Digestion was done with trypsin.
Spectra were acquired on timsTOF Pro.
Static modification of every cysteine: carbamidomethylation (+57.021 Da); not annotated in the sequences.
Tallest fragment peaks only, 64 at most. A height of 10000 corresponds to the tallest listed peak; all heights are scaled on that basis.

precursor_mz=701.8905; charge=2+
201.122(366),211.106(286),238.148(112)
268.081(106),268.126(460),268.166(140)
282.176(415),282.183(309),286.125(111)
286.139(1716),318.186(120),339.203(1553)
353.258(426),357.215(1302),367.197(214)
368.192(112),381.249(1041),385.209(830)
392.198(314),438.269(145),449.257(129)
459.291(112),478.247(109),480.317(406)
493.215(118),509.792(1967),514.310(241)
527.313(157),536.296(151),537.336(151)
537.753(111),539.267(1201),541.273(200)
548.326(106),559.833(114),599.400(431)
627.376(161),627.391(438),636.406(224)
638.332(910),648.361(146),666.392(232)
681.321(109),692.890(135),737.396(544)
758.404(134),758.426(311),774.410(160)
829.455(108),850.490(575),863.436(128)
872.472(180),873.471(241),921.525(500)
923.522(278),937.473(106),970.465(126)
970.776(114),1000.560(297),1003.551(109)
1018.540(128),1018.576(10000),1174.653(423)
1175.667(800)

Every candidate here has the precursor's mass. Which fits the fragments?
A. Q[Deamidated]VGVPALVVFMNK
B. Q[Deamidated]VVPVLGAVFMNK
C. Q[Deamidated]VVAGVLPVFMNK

It is A, Q[Deamidated]VGVPALVVFMNK. Ion types: b and y; matched: 12 for A, 4 for B and 5 for C.

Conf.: 99%
Labelled peaks:
a2	201.122
b2-H2O	211.106
b3-H2O	268.126
internal VPA	268.166
internal PAL	282.183
b3	286.139
a4	357.215
b4-H2O	367.197
internal VPAL	381.249
b4	385.209
y3	392.198
internal PALVV	480.317
y9^2	509.792
y4	539.267
internal PALVVF	627.391
y5	638.332
b7-H2O	648.361
b7	666.392
precursor-H2O^2	692.890
y6	737.396
y7	850.490
y8	921.525
y9	1018.576
y11	1174.653